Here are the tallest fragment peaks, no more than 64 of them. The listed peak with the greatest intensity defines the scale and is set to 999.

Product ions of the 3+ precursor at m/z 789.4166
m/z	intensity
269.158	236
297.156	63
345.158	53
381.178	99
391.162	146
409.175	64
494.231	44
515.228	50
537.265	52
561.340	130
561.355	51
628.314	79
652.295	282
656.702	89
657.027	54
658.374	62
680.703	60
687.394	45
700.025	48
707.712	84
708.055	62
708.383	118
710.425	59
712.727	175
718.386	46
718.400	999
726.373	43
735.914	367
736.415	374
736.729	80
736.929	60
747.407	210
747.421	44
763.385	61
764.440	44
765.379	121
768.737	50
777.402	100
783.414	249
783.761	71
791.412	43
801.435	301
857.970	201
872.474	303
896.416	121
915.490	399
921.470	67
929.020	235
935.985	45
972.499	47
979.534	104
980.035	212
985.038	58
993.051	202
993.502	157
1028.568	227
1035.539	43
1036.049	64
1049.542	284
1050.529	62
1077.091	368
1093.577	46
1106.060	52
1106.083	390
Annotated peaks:
mz,ion
915.490,y17++
1106.083,b21++
736.415,y14++ isotope
735.914,y14++
801.435,y15++
1049.542,b20++
652.295,b6
783.414,precursor-H2O+++
269.158,y2
980.035,y18++ isotope
857.970,y16++
391.162,b4-H2O
561.340,y11++
765.379,b7
896.416,b8
979.534,y18++
381.178,a4
707.712,y19+++
736.729,y20+++
409.175,b4
710.425,y7
537.265,b5
687.394,y13++
Hits: {"GTSYKDLMPHDLARAALSGLLH": "fairly confident"}
Modifications: none
Chemical formula: C104H168N30O31S
Bond coverage: 12 of 21
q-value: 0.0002
Neutral mass: 2365.228 Da
Order not shown by the fragments: G1-T2, H10-D11, L12-A15, A16-L20

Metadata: The sample was sourced from Mus musculus. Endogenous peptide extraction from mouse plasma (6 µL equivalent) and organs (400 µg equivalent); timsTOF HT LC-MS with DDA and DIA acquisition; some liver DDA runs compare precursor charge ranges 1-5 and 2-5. There was no protease digestion in this experiment. The measurements were made on timsTOF HT.